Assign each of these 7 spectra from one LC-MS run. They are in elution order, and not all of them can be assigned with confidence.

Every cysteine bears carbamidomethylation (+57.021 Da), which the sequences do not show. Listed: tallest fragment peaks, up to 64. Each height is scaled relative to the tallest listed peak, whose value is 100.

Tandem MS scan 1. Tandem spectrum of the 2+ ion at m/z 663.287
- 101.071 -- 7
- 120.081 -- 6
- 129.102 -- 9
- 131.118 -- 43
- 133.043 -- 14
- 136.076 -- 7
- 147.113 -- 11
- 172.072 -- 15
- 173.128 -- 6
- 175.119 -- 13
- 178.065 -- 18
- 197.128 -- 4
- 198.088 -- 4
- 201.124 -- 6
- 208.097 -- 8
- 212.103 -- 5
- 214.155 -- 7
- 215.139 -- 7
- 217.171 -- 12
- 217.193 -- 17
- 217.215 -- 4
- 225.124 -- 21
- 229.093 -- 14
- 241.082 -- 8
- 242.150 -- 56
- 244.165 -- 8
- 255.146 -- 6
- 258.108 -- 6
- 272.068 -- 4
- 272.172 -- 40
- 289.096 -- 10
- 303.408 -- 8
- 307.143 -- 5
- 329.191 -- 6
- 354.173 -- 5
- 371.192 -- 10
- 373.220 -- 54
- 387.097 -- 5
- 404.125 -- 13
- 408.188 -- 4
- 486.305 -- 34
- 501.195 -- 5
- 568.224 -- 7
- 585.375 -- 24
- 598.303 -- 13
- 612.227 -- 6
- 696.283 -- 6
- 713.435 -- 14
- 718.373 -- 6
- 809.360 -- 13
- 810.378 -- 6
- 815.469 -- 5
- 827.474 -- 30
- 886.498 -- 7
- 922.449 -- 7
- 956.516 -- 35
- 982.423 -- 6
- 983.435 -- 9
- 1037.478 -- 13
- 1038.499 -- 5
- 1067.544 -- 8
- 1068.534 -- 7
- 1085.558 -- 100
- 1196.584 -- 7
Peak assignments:
- y1, 147.113
- y2, 307.143
- y3, 408.188
- y4, 568.224
- y5, 696.283
- y6, 809.360
- y7, 922.449
- y8, 1037.478
- b2, 289.096
- b3, 404.125
- y1-H2O, 129.102
- b2-NH3, 272.068
- b3-NH3, 387.097
- a1, 133.043
- immonium Q, 101.071
Candidate peptides: {"CQDILQCTCK": "probable, 90%"}

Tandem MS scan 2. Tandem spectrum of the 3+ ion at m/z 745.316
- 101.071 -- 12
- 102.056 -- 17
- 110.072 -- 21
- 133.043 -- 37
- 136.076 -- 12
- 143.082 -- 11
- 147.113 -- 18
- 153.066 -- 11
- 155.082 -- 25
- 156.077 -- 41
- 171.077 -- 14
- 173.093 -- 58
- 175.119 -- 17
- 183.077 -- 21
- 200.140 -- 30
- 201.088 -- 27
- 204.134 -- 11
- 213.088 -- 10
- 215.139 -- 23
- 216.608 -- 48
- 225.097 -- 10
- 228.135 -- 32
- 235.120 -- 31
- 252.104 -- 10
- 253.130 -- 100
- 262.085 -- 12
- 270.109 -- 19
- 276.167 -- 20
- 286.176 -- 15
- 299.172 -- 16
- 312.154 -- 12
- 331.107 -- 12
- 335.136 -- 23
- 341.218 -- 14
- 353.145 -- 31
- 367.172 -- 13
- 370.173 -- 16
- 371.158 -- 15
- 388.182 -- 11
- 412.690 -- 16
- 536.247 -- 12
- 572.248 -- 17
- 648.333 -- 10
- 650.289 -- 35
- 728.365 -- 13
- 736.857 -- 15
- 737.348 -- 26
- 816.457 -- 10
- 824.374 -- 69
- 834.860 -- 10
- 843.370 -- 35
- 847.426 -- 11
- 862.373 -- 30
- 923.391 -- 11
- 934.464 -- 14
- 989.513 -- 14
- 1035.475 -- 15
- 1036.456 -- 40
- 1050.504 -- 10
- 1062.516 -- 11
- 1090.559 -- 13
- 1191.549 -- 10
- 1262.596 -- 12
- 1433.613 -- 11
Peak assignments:
- y1, 156.077
- y2, 253.130
- y3, 367.172
- y7, 824.374
- y7 2+, 412.690
- y9, 1036.456
- y15 2+, 843.370
- y16 2+, 923.391
- b2, 201.088
- y2-H2O, 235.120
- y15-NH3 2+, 834.860
- b2-H2O, 183.077
- b3-H2O, 270.109
- b4-H2O, 371.158
- a1, 102.056
- a2, 173.093
- internal PDV, 312.154
- internal PDVSH, 536.247
- internal PCSLN, 572.248
- internal PDVSHN, 650.289
- immonium H, 110.072
- immonium C(cam), 133.043
Candidate peptides: {"EASTCPDVSHNPDPCSLNPH": "probable, 90%"}

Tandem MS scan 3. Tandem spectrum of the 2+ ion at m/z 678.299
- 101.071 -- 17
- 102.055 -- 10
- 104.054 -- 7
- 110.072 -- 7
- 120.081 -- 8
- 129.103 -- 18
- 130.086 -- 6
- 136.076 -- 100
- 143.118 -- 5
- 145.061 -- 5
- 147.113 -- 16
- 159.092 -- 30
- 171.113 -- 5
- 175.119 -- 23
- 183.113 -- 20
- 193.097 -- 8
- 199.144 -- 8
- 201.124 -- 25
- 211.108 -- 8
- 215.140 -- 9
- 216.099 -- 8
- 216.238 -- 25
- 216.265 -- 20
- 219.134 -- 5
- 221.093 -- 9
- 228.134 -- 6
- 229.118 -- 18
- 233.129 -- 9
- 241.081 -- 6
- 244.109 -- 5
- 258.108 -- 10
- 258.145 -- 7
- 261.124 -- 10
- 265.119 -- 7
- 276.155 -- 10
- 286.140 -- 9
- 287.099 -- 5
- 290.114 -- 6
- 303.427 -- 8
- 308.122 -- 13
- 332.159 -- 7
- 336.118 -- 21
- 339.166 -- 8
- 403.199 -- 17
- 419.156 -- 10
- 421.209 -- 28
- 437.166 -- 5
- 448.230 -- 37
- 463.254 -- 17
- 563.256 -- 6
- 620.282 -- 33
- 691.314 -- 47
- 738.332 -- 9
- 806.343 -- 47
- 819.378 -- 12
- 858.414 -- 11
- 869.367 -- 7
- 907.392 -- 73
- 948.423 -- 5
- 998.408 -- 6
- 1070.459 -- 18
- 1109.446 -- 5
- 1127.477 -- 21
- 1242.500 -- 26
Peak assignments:
- y1, 175.119
- y3, 448.230
- y4, 563.256
- y5, 620.282
- y6, 691.314
- y7, 806.343
- y8, 907.392
- y9, 1070.459
- y10, 1127.477
- y11, 1242.500
- b2, 229.118
- b3, 286.140
- b2-H2O, 211.108
- a2, 201.124
- a3, 258.145
- internal GY-CO, 193.097
- internal GY, 221.093
- internal YT, 265.119
- internal N(deam)GY, 336.118
- internal N(deam)GYT, 437.166
- immonium Y, 136.076
- immonium W, 159.092
Candidate peptides: {"LN(deam)GYTDAGDSWR": "secure, 99%"}

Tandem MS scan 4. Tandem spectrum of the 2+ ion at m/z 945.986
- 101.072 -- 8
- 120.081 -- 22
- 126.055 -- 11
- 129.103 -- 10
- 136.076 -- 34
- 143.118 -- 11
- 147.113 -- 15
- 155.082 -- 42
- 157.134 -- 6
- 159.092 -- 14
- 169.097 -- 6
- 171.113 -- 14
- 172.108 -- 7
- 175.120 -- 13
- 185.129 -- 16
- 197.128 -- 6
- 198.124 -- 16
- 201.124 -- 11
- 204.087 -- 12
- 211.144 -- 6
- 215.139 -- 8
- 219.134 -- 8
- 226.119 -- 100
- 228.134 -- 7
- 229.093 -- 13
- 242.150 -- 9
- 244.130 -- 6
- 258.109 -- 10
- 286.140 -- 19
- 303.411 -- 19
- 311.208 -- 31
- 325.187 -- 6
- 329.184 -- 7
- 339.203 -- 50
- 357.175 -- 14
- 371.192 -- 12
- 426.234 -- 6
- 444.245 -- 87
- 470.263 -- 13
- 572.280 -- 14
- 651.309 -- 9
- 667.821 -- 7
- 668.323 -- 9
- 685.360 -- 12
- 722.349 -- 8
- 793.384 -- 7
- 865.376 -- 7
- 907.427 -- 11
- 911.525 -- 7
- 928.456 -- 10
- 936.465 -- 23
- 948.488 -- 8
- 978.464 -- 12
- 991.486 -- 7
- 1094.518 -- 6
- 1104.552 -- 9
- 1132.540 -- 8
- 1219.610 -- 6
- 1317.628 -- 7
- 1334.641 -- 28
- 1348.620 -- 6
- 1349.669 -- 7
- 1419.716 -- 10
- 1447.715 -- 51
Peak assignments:
- y2, 219.134
- y5, 444.245
- b2, 171.113
- b3, 286.140
- b4, 357.175
- b5, 470.263
- b11, 991.486
- b13, 1219.610
- b14, 1334.641
- b14 2+, 667.821
- b15, 1447.715
- y2-H2O, 201.124
- y4-H2O, 329.184
- y5-H2O, 426.234
- b14-NH3, 1317.628
- a2, 143.118
- a15, 1419.716
- internal PGA, 226.119
- internal GAL, 242.150
- internal ADA, 258.109
- internal LPGA, 339.203
- internal ADAL, 371.192
- b14 2+ 13C, 668.323
Candidate peptides: {"VADALANAAGHLDDLPGALS": "probable, 90%"}

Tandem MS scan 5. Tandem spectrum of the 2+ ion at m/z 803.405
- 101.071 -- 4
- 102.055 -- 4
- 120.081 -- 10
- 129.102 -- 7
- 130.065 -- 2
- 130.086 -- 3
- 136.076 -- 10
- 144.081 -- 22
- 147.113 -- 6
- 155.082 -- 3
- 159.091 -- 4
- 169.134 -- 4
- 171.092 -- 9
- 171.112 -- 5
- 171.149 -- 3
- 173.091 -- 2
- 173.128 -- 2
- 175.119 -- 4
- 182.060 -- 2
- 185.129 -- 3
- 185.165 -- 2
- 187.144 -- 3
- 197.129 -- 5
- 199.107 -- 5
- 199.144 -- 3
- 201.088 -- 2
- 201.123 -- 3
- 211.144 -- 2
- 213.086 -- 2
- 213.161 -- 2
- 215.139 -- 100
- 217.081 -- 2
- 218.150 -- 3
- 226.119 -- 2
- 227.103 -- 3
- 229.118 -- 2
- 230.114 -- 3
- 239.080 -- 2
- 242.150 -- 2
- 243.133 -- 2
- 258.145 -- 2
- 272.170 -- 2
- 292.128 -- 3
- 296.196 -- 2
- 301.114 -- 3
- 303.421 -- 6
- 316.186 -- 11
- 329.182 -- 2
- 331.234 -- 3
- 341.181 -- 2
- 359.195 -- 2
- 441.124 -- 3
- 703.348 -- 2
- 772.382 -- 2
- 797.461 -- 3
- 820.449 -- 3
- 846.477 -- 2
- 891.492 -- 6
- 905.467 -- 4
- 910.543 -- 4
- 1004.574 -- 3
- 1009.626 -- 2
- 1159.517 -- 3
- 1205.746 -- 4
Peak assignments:
- y2, 215.139
- y3, 316.186
- b2, 171.112
- b3, 258.145
- b4, 359.195
- b7, 703.348
- y2-H2O, 197.129
- b4-H2O, 341.181
- b12-H2O, 1159.517
- internal LASG, 329.182
- immonium W, 159.091
Candidate peptides: {"LGSTCLASGWGSITPV": "favoured, 80%", "something else": "outside chance, 20%"}

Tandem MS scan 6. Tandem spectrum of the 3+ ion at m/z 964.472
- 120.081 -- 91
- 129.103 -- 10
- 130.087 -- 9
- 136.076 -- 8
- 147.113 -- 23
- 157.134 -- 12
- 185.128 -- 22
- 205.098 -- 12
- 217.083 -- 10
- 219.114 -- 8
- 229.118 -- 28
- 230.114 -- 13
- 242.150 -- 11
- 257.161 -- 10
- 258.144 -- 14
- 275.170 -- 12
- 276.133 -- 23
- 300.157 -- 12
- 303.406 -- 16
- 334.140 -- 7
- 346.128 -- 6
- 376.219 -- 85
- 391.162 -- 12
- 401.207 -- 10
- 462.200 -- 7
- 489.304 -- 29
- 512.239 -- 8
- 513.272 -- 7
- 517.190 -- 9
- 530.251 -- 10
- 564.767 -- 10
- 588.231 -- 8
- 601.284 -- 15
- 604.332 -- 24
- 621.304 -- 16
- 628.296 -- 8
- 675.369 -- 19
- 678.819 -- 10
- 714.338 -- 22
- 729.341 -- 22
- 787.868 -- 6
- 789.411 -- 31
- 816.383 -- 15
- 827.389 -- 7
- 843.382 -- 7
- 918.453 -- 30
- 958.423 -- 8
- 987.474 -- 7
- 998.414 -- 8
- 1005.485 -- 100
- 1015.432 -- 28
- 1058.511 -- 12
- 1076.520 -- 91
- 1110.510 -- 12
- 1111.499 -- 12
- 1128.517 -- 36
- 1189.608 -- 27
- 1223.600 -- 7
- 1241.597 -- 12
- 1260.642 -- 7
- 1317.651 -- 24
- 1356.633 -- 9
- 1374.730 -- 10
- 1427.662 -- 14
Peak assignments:
- y1, 147.113
- y2, 275.170
- y3, 376.219
- y4, 489.304
- y5, 604.332
- y6, 675.369
- y7, 789.411
- y8, 918.453
- y9, 1005.485
- y10, 1076.520
- y11, 1189.608
- y12, 1260.642
- y13, 1317.651
- b2, 185.128
- b4, 401.207
- b5, 530.251
- b6, 601.284
- b7, 729.341
- b8, 843.382
- b10, 1015.432
- b11, 1128.517
- b12, 1241.597
- b13, 1356.633
- b14, 1427.662
- y1-H2O, 129.103
- y1-NH3, 130.087
- y2-H2O, 257.161
- y2-NH3, 258.144
- y9-H2O, 987.474
- y10-H2O, 1058.511
- b5-H2O, 512.239
- b10-NH3, 998.414
- b11-H2O, 1110.510
- b11-NH3, 1111.499
- b12-H2O, 1223.600
- a2, 157.134
- internal FG, 205.098
- internal TD, 217.083
- internal AF, 219.114
- internal ID, 229.118
- internal TQ, 230.114
- internal GAL, 242.150
- internal AFG, 276.133
- internal IDA, 300.157
- internal DAF, 334.140
- internal DAFG, 391.162
- immonium F, 120.081
Candidate peptides: {"LATDEAQNN(deam)GLIDAFGALASENADITQK": "probable, 95%"}

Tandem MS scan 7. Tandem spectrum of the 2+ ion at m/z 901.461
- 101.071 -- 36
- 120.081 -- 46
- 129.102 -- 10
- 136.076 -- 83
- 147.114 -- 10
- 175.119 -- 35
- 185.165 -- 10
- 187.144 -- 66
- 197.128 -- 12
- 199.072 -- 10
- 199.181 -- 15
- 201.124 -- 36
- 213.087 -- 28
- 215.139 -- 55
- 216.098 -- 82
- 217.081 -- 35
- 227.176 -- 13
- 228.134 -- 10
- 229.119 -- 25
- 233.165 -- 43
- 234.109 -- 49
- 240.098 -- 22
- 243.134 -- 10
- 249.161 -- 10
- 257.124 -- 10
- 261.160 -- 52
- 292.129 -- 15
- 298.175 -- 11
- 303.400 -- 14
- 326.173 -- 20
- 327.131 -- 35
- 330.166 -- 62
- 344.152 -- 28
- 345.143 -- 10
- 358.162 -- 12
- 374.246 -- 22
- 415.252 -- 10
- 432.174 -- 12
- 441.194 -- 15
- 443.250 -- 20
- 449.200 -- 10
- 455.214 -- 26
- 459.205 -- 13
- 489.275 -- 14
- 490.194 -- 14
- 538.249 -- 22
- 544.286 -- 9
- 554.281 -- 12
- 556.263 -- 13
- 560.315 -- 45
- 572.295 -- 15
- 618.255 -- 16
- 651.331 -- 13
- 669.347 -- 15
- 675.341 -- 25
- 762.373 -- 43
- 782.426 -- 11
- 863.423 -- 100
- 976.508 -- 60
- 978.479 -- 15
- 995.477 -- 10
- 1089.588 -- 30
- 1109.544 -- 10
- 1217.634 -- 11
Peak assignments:
- y2, 234.109
- y4, 449.200
- b2, 215.139
- b3, 330.166
- b4, 443.250
- b5, 572.295
- b6, 669.347
- y2-H2O, 216.098
- y2-NH3, 217.081
- y3-NH3, 345.143
- y4-NH3, 432.174
- b2-H2O, 197.128
- b5-H2O, 554.281
- b6-H2O, 651.331
- b10-H2O, 1109.544
- a2, 187.144
- internal PDI, 326.173
- internal DIE, 358.162
- internal DIEP, 455.214
- internal PDIET, 556.263
- immonium Q, 101.071
Candidate peptides: {"TIDIEPDIETLLSQQS": "probable, 90%"}

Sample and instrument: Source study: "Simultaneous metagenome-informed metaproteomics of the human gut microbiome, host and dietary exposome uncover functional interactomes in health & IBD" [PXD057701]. Organisms in this study: Homo sapiens and Mus musculus. Metagenome-informed metaproteomics of stool and mucosa was used to profile host, dietary and microbial proteins together in mice and humans under colonization, diet changes, antibiotic perturbation and inflammation. These runs are mouse stool samples taken at different days of an antibiotic (ampicillin) perturbation. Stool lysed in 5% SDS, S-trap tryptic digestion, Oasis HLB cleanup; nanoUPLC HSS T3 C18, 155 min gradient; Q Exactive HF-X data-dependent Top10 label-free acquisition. Cleavage enzyme: trypsin. The fragments were produced by HCD.